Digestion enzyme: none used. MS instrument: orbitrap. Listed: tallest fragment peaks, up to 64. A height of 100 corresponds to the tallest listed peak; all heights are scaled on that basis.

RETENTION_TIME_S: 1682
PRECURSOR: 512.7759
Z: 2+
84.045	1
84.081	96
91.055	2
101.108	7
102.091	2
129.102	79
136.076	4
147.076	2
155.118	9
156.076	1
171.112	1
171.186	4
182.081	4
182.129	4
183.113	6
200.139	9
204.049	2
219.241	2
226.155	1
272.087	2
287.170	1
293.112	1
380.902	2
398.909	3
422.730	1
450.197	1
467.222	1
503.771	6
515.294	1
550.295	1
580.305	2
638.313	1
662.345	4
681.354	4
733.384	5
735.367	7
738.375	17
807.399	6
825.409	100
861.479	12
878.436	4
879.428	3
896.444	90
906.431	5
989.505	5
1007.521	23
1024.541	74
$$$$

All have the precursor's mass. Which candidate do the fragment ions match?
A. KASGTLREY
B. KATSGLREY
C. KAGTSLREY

A fits best. Looking at matched b and y ions, we get 9 for A, 6 for B and 6 for C.

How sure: confident
Peaks accounted for:
- 84.045: imm(E-H2O)
- 84.081: imm(K-NH3)
- 101.108: a1+
- 136.076: imm(Y)
- 182.081: y1+
- 182.129: b2-H2O+
- 183.113: b2-NH3+
- 200.139: b2+
- 287.170: b3+
- 293.112: y2-H2O+
- 450.197: y3-NH3+
- 467.222: y3+
- 503.771: precursor-H2O++
- 580.305: y4+
- 681.354: y5+
- 738.375: y6+
- 807.399: y7-H2O+
- 825.409: y7+
- 878.436: y8-H2O+
- 879.428: y8-NH3+
- 896.444: y8+
- 1024.541: precursor+